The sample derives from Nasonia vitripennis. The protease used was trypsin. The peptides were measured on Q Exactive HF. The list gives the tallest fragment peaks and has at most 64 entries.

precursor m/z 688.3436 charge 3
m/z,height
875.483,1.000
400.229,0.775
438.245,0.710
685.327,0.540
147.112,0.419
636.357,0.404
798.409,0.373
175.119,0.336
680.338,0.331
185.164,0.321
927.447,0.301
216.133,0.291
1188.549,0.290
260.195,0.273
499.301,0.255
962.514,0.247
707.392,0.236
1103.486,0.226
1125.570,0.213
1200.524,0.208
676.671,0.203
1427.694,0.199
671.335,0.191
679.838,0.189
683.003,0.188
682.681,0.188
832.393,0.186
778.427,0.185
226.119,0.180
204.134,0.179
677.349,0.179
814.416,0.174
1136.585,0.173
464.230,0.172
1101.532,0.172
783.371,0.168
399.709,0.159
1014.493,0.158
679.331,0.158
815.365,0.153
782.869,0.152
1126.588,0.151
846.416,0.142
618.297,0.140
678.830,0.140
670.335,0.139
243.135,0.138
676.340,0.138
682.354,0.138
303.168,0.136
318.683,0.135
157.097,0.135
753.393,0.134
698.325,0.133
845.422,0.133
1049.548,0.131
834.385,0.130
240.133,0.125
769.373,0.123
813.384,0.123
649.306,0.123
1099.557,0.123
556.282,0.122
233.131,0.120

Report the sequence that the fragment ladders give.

Charge 3+ and m/z 688.3436 put the neutral mass of the precursor at 2062.009 Da.

Series: y; read from: C-terminus; start: water plus a proton (19.018):
y1 175.119: +156.101 = R
y3 400.229: +225.110 = tentatively P + Q, order unknown
y4 499.301: +99.072 = V
y5 636.357: +137.056 = H
y6 707.392: +71.035 = A
y7 778.427: +71.035 = A
y8 875.483: +97.056 = P
y9 962.514: +87.031 = S
y10 1049.548: +87.034 = S
y11 1136.585: +87.037 = S
Step from the last y ion to MH+: 926.43 = a gap of unknown composition

b fragments, read from the N-terminus, starting with one proton (1.007):
b? 556.282: +555.275 = a gap of unknown composition
b? 685.327: +129.045 = E
b? 798.409: +113.082 = L/I
b? 927.447: +129.038 = E
b? 1014.493: +87.046 = S
b? 1188.549: +174.056 = tentatively S + S

Putting the steps together: {555.275}ELESSSPAAHV{225.110}R. This is not a full sequence. L = Leu or Ile.

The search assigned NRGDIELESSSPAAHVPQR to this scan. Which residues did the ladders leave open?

555.275: NRGDI, 555.277 by calculation
225.110: PQ, 225.111 by calculation
The peptide's calculated mass is 2062.019 Da.

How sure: 0.90
Assignments: y1 (175.119), int. PQ (226.119), int. PAA (240.133), int. IE (243.135), y5^2 (318.683), b7^2 (399.709), y3 (400.229), y8^2 (438.245), b8^2 (464.230), y4 (499.301), b5 (556.282), y5 (636.357), b13^2 (678.830), b13^2+i (679.331), b13^2+2i (679.838), b6 (685.327), y6 (707.392), y7 (778.427), b15^2 (782.869), b15^2+i (783.371), b7 (798.409), y8 (875.483), b8 (927.447), y9 (962.514), b9 (1014.493), y10 (1049.548), y11 (1136.585), b11 (1188.549)